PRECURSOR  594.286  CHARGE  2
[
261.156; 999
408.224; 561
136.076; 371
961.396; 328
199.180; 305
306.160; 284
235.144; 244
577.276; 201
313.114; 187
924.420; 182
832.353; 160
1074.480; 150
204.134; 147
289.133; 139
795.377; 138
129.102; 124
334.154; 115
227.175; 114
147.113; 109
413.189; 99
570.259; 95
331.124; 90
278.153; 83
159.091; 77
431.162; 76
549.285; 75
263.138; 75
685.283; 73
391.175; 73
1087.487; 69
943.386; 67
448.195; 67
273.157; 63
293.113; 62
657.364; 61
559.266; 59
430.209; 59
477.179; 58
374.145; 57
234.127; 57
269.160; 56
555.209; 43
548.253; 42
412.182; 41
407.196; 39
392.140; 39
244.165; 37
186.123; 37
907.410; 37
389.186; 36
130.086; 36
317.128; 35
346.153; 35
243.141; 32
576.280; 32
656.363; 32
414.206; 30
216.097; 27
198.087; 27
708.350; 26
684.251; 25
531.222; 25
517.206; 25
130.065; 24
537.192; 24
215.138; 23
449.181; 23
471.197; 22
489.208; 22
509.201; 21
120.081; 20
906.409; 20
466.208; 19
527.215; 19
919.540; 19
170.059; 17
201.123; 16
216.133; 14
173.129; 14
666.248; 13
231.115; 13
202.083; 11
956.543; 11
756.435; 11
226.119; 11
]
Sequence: ILEFDYEMK
Probability correct: 99%
Modifications: none | Share of listed intensity explained: 29% | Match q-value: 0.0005 | Observed mass: 1186.557 Da
Peaks accounted for:
imm(F): 120.081
y1-H2O: 129.102
y1-NH3: 130.086
imm(Y): 136.076
y1: 147.113
a2: 199.180
b2: 227.175
y2: 278.153
y3-H2O: 389.186
y3: 407.196
int EFDY: 555.209
y4: 570.259
y5: 685.283
y6: 832.353
y7-H2O: 943.386
y7: 961.396
y8: 1074.480

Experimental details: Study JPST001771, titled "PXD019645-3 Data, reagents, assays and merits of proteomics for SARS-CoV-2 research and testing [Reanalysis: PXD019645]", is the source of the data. Recorded for this sample: material: cells. Protein cleavage by trypsin. For these measurements the instrument was Orbitrap Fusion Lumos.